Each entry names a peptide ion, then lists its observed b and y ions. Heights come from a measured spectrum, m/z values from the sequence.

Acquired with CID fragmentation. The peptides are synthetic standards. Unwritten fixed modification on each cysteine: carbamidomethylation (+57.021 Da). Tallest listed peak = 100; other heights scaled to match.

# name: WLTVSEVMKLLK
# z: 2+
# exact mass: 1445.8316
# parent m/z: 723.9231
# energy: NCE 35
1. mz:260.197 ab:6 = y2
2. mz:300.171 ab:19 = b2
3. mz:366.246 ab:8 = y6++
4. mz:373.281 ab:14 = y3
5. mz:401.218 ab:21 = b3
6. mz:474.283 ab:8 = y8++
7. mz:500.287 ab:2 = b4
8. mz:501.376 ab:13 = y4
9. mz:523.818 ab:4 = y9++
10. mz:537.786 ab:1 = b9++
11. mz:574.341 ab:88 = y10++
12. mz:587.319 ab:2 = b5
13. mz:594.328 ab:4 = b10++
14. mz:630.883 ab:27 = y11++
15. mz:632.416 ab:24 = y5
16. mz:650.870 ab:4 = b11++
17. mz:716.361 ab:55 = b6
18. mz:731.485 ab:14 = y6
19. mz:815.430 ab:4 = b7
20. mz:860.527 ab:27 = y7
21. mz:946.470 ab:4 = b8
22. mz:947.559 ab:98 = y8
23. mz:1046.628 ab:42 = y9
24. mz:1074.565 ab:8 = b9
25. mz:1147.676 ab:100 = y10
26. mz:1187.649 ab:16 = b10
27. mz:1260.760 ab:4 = y11
28. mz:1300.733 ab:25 = b11

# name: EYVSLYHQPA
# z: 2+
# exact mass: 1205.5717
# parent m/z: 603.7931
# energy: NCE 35
1. mz:187.108 ab:10 = y2
2. mz:293.113 ab:17 = b2
3. mz:308.148 ab:2 = y5++
4. mz:315.166 ab:8 = y3
5. mz:364.690 ab:6 = y6++
6. mz:392.182 ab:17 = b3
7. mz:408.206 ab:8 = y7++
8. mz:446.714 ab:4 = b7++
9. mz:452.225 ab:43 = y4
10. mz:457.740 ab:41 = y8++
11. mz:479.214 ab:11 = b4
12. mz:510.743 ab:5 = b8++
13. mz:539.272 ab:28 = y9++
14. mz:559.269 ab:12 = b9++
15. mz:592.298 ab:20 = b5
16. mz:615.289 ab:91 = y5
17. mz:728.373 ab:37 = y6
18. mz:755.361 ab:8 = b6
19. mz:815.405 ab:100 = y7
20. mz:892.420 ab:8 = b7
21. mz:914.473 ab:26 = y8
22. mz:1020.479 ab:13 = b8

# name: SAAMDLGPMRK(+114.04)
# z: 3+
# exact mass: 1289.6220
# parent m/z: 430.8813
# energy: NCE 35
1. mz:131.081 ab:7 = y1++
2. mz:159.076 ab:13 = b2
3. mz:230.114 ab:4 = b3
4. mz:261.156 ab:3 = y1
5. mz:323.179 ab:12 = y4++
6. mz:351.689 ab:10 = y5++
7. mz:361.154 ab:2 = b4
8. mz:408.231 ab:13 = y6++
9. mz:417.257 ab:3 = y2
10. mz:465.745 ab:11 = y7++
11. mz:476.181 ab:8 = b5
12. mz:515.744 ab:2 = b10++
13. mz:531.265 ab:25 = y8++
14. mz:548.297 ab:3 = y3
15. mz:566.784 ab:100 = y9++
16. mz:589.265 ab:9 = b6
17. mz:602.302 ab:5 = y10++
18. mz:645.350 ab:7 = y4
19. mz:646.286 ab:4 = b7
20. mz:702.372 ab:6 = y5